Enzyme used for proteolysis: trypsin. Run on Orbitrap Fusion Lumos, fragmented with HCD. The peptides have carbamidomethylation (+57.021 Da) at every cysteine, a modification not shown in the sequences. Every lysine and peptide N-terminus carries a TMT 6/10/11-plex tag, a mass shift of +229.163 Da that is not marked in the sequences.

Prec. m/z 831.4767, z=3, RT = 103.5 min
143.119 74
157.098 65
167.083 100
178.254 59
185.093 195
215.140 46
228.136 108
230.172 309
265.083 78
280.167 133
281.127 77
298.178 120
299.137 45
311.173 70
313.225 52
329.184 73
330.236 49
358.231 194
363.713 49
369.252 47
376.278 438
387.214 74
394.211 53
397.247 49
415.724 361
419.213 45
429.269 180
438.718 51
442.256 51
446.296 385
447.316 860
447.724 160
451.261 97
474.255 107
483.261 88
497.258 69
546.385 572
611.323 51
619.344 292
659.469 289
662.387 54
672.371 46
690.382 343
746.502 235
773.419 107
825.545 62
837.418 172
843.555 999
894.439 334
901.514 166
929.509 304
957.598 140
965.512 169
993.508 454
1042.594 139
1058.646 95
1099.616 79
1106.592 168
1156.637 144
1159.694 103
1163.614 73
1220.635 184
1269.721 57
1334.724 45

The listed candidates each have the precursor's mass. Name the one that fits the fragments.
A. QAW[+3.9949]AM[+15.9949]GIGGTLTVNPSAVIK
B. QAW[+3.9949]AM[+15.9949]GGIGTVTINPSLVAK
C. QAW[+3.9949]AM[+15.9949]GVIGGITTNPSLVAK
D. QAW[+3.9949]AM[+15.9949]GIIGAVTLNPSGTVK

C, that is, QAW[+3.9949]AM[+15.9949]GVIGGITTNPSLVAK. Number of matched b and y ions: 12 for A, 14 for B, 20 for C and 7 for D.

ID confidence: high, 90%
Peak annotations: y1+ = 376.278 | y2+ = 447.316 | y3+ = 546.385 | y4+ = 659.469 | y4++ = 330.236 | y5+ = 746.502 | y6+ = 843.555 | y7+ = 957.598 | y8+ = 1058.646 | y9+ = 1159.694 | b1+ = 358.231 | b2+ = 429.269 | b3+ = 619.344 | b4+ = 690.382 | b5+ = 837.418 | b6+ = 894.439 | b7+ = 993.508 | b8+ = 1106.592 | b9+ = 1163.614 | b10+ = 1220.635 | y6-H2O+ = 825.545 | b4-H2O+ = 672.371 | b5-CH4SO+ = 773.419 | b7-CH4SO+ = 929.509 | b8-CH4SO+ = 1042.594 | b9-CH4SO+ = 1099.616 | b10-CH4SO+ = 1156.637 | b11-CH4SO+ = 1269.721 | a4+ = 662.387 | a7+ = 965.512 | internal GV = 157.098 | internal PS-H2O = 167.083 | internal PS = 185.093 | internal IT = 215.140 | internal IGG = 228.136 | internal PSL-H2O = 280.167 | internal NPS-H2O = 281.127 | internal PSL = 298.178 | internal NPS = 299.137 | internal GGIT = 329.184 | internal PSLV = 397.247 | intact tag = 230.172